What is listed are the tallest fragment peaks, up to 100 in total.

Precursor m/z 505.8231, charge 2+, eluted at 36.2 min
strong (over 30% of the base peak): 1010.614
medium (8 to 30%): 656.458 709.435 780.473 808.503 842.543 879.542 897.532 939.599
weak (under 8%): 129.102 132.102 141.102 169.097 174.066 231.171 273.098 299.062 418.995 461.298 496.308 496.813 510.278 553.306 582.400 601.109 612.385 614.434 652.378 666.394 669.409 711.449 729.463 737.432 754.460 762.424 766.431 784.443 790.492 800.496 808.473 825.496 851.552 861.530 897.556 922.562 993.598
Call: APLDRVKVL
Assignment confidence: confident, 99%
Error: +3.2 ppm
Matched intensity: 40%
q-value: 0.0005
From protein: Solute carrier family 25 member 16 (SLC25A16, P16260)
Residues: 55-63
Measured neutral mass: 1009.632 Da
Order not fixed by the main ion series: none
Peak identities:
939.599 → y_8
879.542 → b_8
780.473 → b_7
842.543 → y_7
709.435 → int PLDRVK
851.552 → a_8
729.463 → y_6
861.530 → b_8-H2O
141.102 → a_2
169.097 → b_2
231.171 → y_2
496.813 → parent-H2O++
132.102 → y_1
652.378 → b_6
711.449 → y_6-H2O
461.298 → y_8-H2O++
614.434 → y_5
553.306 → b_5

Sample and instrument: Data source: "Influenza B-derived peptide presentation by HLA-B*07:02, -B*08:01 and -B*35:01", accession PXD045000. In terms of species, the sample is from Homo sapiens. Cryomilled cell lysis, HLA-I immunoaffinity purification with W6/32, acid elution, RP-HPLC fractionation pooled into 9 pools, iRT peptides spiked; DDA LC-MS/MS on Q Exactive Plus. No protease step here; the peptides were measured undigested.